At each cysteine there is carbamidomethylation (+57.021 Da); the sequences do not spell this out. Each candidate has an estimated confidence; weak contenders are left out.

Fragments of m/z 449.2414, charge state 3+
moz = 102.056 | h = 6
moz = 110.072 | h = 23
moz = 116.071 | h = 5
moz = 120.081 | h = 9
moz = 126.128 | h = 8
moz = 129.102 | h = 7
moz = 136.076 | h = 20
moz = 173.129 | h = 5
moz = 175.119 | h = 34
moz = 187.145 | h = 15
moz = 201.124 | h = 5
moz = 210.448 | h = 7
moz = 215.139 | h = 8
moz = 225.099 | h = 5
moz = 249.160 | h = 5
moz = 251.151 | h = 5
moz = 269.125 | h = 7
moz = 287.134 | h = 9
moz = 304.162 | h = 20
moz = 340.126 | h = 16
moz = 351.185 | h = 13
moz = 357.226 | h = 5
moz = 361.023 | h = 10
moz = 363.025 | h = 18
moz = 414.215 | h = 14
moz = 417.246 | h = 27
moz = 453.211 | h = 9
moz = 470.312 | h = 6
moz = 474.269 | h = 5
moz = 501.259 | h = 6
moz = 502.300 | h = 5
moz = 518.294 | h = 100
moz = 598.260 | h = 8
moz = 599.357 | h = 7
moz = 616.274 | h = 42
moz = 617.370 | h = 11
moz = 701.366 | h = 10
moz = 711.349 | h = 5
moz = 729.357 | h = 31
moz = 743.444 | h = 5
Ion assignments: y1 (175.119), y2 (304.162), y3 (417.246), y4 (518.294), y5 (617.370), b3 (414.215), b5 (616.274), b6 (729.357), y2-NH3 (287.134), y5-H2O (599.357), b5-H2O (598.260), b6-H2O (711.349), a2 (249.160), a6 (701.366), int VT-CO (173.129), int TL-CO (187.145), int VT (201.124), int TL (215.139), int HS (225.099), int LH (251.151), int HSD (340.126), int LHSD (453.211), imm. E (102.056), imm. H (110.072), imm. Y (136.076)
Peptide candidates:
1. YLHSDIVTLER - 99%
Modified residues: none; Elemental formula: C60H96N16O19; Calculated monoisotopic mass: 1344.7038 Da; Error: -1.0 ppm; Share of listed intensity explained: 79%; Bonds covered: 7 of 10; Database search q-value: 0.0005; From protein: UvrABC system protein B (uvrB, Q180R0); Protein's organism: Clostridioides difficile; Precursor neutral mass: 1344.702 Da; Residues the ladder does not order: Y1-H3, S4-D5

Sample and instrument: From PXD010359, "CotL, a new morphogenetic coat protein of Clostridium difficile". The sample was taken from Clostridioides difficile 630. Conditions of this sample: strain: 630; material: spores; extract: total spore proteins, urea 8 M. Peptides were produced with trypsin as the protease. MS/MS on Q Exactive HF, fragmentation by HCD.